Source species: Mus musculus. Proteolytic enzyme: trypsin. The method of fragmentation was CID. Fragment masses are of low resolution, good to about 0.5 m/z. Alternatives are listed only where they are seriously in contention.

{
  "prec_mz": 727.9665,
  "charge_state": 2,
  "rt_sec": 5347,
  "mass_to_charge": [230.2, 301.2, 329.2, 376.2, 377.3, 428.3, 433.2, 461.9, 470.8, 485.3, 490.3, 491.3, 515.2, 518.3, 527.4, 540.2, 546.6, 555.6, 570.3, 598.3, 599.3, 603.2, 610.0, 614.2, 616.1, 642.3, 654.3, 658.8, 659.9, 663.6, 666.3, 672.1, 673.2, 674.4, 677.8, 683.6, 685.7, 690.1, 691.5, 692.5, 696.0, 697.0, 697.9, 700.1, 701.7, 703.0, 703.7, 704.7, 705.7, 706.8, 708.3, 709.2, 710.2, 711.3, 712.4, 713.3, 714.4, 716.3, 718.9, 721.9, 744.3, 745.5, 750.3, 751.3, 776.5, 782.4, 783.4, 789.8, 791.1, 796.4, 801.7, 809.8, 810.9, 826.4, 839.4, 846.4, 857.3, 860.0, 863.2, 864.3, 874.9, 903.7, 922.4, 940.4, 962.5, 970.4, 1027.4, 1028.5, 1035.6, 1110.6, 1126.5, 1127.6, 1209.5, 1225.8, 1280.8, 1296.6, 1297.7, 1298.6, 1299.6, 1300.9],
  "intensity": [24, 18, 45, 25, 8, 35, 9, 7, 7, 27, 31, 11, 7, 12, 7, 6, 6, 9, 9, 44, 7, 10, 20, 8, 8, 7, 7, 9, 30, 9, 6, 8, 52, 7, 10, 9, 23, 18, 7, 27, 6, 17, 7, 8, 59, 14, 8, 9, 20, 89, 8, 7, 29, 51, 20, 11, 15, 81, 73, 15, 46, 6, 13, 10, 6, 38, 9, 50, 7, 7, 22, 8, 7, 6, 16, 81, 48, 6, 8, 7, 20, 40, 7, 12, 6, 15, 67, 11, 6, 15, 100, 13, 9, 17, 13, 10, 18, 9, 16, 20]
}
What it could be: {"[+229.1629]-VVGLLAGTLGVAR": 0.99}
Formula: C63[13C]4H120N17[15N]O17
Calculated mass: 1453.9183 Da
Mass error: +0.1 ppm
Backbone bonds with an ion: 11 of 12
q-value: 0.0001
Protein match: 2-(3-amino-3-carboxypropyl)histidine synthase subunit 2 (Dph2, Q9CR25)
Protein positions: 283-295
Protein's organism: Mus musculus
Observed mass: 1453.918 Da
Order taken from the database: L9-G10
Peak labels: y5 (515.2); y6 (616.1); y7 (673.2); y8 (744.3); y9 (857.3); y10 (970.4); y11 (1027.4); y12 (1126.5); b1 (329.2); b2 (428.3); b3 (485.3); b4 (598.3); b5 (711.3); b6 (782.4); b7 (839.4); b8 (940.4); b10 (1110.6); b11 (1209.5); b12 (1280.8); b8-H2O (922.4); b9-H2O (1035.6); a1 (301.2); a4 (570.3); p-H2O++ (718.9); y7 isotope (674.4); b5 isotope (712.4); y8 isotope (745.5); b6 isotope (783.4); y11 isotope (1028.5); y12 isotope (1127.6)